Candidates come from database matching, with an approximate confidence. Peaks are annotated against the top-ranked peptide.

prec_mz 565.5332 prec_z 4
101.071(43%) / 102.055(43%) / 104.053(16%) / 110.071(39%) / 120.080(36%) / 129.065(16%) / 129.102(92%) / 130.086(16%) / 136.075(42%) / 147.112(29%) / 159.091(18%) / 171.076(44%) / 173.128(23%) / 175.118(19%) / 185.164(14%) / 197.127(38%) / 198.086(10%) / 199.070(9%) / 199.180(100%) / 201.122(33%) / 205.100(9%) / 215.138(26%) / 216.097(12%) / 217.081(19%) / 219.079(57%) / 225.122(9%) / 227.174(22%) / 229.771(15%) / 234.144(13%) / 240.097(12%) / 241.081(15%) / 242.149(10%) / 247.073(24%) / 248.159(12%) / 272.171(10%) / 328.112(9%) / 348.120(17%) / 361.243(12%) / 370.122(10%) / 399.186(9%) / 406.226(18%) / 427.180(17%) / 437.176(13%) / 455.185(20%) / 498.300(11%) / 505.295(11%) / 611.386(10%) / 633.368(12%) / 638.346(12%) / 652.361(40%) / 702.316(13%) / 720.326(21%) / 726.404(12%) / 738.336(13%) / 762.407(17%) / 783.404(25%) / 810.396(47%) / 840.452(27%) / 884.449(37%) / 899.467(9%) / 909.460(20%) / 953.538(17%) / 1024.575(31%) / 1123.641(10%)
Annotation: 147.112 y1, 638.346 y5, 810.396 y7, 909.460 y8, 217.081 b2, 455.185 b4, 738.336 b7, 129.102 y1-H2O, 130.086 y1-NH3, 199.070 b2-H2O, 437.176 b4-H2O, 720.326 b7-H2O, 102.055 a1, 101.071 Imm-Q, 110.071 Imm-H, 120.080 Imm-F
Best candidate: ESHTPVSIQEEIVGDFKSEK, probability 90%
Monoisotopic mass: 2258.1067 Da
Intensity explained: 32%
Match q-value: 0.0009
Protein match: Nucleosome-remodeling factor subunit BPTF (BPTF, Q12830)
Taxon: Homo sapiens
Observed mass: 2258.104 Da

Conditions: Taxonomy: Homo sapiens. Recorded for this sample: strain: HEK293T; material: cells, streptavidin pull-down of biotinylated proteins; treatment: biotin; dose: 500 µM biotin; time: 3 h biotin labelling; medium: DMEM with 10% fetal bovine serum. Protein cleavage by trypsin. Instrument = LTQ Orbitrap Velos; fragmentation = HCD.